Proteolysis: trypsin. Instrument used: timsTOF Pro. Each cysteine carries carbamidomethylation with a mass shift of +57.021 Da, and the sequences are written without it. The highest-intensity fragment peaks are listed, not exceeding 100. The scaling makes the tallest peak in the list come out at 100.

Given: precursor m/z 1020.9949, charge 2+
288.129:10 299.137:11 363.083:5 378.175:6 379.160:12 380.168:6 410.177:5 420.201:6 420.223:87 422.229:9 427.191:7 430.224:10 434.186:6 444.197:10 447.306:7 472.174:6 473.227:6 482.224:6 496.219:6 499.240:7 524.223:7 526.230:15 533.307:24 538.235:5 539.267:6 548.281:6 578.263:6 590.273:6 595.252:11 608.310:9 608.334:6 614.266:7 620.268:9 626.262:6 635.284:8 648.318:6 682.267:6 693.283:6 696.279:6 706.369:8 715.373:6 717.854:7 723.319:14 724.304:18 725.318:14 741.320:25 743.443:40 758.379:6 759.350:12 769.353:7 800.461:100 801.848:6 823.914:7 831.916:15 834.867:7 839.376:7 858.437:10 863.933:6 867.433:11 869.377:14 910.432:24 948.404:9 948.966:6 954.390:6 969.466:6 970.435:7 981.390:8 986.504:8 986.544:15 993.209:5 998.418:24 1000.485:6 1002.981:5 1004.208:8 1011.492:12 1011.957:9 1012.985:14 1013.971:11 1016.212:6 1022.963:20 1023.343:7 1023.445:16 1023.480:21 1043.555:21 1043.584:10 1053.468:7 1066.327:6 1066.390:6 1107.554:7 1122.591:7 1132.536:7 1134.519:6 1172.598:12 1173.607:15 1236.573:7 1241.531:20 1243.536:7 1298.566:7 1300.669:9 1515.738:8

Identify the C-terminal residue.
R (arginine).

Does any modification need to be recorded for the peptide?
No, nothing to report.

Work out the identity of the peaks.
y(4) = 420.223, y(5) +I = 533.307, y(7) +PL = 743.443, y(8) +G = 800.461, y(9) +W = 986.544, y(10) +G = 1043.555, y(11) +E = 1172.598, y(12) +Q = 1300.669, y(14) +SQ = 1515.738, y(14)^2+ = 758.379, y(15)^2+ +F = 831.916, y(16)^2+ +A = 867.433, y(17)^2+ +Y = 948.966, b(4) = 379.160, b(5) +F = 526.230, b(7) +SQ = 741.320, b(8) +Q = 869.377, b(9) +E = 998.418, b(11) +GW = 1241.531, b(12) +G = 1298.566, y(16)-18^2+ = 858.437, b(6)-18 = 595.252, b(7)-18 = 723.319, b(7)-17 = 724.304, b(9)-17 = 981.390, y(11) M+1 = 1173.607

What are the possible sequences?
SGYAFSQQEGWGPLITSGR
Reliability: 0.99

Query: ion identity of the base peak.
m/z 800.461 = y(8); the last 8 residues (GPLITSGR), charge 1+.